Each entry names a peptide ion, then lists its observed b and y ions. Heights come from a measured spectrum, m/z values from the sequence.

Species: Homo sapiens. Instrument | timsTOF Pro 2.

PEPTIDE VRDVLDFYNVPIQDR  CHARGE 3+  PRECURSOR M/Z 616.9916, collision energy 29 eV
314.674	45	y5++
364.208	17	y6++
418.204	25	y3
423.229	30	b7++
470.272	14	b4
531.289	30	y4
561.783	14	b9++
583.356	26	b5
611.317	55	b10++
628.341	100	y5
690.351	18	y11++
698.383	40	b6
727.410	25	y6
841.453	31	y7
845.452	15	b7
1004.516	6	y8
1008.515	13	b8
1122.558	14	b9
1221.626	7	b10

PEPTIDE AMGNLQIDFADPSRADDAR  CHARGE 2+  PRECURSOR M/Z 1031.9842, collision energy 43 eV
246.156	41	y2
728.376	21	b7
843.403	41	b8
887.433	36	y8
1176.535	100	b11
1220.565	16	y11

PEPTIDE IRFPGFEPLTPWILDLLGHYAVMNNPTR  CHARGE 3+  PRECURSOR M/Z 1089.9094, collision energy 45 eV
373.219	27	y3
601.305	51	y5
601.790	100	y10++
630.301	27	y11++
718.404	11	b6
721.385	11	b12++
732.346	51	y6
831.414	37	y7
834.469	70	b14++
847.446	32	b7
891.983	24	b15++
1055.549	32	y18++
1106.073	12	y19++
1158.631	14	b10
1183.638	11	b20++
1202.573	23	y10
1211.141	52	y21++
1255.683	33	b11
1268.691	11	b22++
1391.233	13	b24++
1499.768	11	y26++

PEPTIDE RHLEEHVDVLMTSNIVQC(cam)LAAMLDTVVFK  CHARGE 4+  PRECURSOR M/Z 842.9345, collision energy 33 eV
294.181	70	y2
393.250	33	y3
401.701	46	b6++
451.236	40	b7++
492.318	27	y4
508.749	88	b8++
558.283	74	b9++
593.366	61	y5
614.825	67	b10++
665.337	70	b5
680.346	98	b11++
684.357	52	y12++
708.393	85	y6
730.869	36	b12++
774.385	33	b13++
797.920	11	y14++
802.395	12	b6
821.477	97	y7
831.407	13	b14++
887.949	63	b15++
937.483	100	b16++
952.517	22	y8
1001.512	54	b17++
1023.554	12	y9
1081.528	65	b18++
1094.591	12	y10
1138.070	38	b19++
1173.588	56	b20++
1207.676	37	y11
1209.107	84	b21++
1228.643	63	b10
1359.684	12	b11
1367.706	12	y12
1417.219	31	y25++
1495.765	12	y13

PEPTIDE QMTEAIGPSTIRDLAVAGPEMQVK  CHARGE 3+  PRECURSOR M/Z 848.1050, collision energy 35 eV
490.197	38	b4
505.280	71	y4
561.234	34	b5
674.318	29	b6
731.376	26	y6
788.397	31	y7
842.440	62	b16++
906.470	60	b18++
906.488	46	y17++
934.999	100	y18++
958.503	67	y9
991.541	77	y19++
1027.059	88	y20++
1142.104	49	y22++
1207.625	66	y23++

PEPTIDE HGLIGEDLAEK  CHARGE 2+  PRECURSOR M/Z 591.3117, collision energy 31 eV
308.172	23	b3
421.256	60	b4
460.277	100	y4
478.277	95	b5
575.304	91	y5
722.347	47	b7
761.368	63	y7
987.536	53	y9
1035.510	23	b10
1044.557	23	y10